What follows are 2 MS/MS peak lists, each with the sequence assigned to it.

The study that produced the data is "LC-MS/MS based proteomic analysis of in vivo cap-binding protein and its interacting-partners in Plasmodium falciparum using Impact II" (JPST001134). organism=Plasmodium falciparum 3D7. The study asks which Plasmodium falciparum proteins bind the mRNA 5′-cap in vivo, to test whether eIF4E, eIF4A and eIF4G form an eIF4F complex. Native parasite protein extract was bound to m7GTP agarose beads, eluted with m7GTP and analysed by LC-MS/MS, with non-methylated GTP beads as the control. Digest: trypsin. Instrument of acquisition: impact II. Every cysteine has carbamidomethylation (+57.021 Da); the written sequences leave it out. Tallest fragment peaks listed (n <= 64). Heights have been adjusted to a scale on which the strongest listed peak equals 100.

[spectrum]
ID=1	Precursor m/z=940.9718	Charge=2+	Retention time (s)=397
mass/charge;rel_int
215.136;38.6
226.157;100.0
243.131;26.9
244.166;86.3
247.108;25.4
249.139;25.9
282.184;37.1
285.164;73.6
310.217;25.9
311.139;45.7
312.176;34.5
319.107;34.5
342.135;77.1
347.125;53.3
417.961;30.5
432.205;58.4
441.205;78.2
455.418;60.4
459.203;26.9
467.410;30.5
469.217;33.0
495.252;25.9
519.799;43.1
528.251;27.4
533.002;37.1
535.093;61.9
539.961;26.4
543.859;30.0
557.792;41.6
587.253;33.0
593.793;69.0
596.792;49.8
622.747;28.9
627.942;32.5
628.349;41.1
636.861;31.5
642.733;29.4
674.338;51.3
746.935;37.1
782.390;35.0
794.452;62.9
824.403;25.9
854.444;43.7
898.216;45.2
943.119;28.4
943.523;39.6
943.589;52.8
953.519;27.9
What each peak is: {"854.444": "y7", "953.519": "y8 +V", "243.131": "b2 +IE", "459.203": "b4 +ES", "441.205": "b4-H2O", "215.136": "a2"}
Putative IDs:
#1 IEESLGNNAVFAGEKFR (90%)

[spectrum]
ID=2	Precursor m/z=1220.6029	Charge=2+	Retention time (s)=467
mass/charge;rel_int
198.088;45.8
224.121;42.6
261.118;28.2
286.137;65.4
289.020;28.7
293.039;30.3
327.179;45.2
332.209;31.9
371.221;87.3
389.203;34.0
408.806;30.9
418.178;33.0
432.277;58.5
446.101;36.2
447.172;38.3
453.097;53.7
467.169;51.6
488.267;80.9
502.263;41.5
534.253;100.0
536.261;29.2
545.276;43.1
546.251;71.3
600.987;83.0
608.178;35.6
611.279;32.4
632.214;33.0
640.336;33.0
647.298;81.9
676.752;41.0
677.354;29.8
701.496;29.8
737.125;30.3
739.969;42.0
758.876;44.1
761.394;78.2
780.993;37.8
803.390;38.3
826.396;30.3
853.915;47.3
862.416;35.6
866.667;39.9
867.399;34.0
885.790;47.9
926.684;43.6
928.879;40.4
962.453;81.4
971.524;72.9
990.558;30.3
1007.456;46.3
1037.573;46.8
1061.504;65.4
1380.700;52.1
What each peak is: {"534.253": "y5", "761.394": "y7 +NL", "971.524": "y9 +PI", "286.137": "b3 +IGD", "546.251": "b5 +IM[Oxidation]", "647.298": "b6 +T", "962.453": "b9 +TDV", "1061.504": "b10 +V"}
Putative IDs:
#1 IGDIM[Oxidation]TTDVVTGSYPINLSDANK (90%)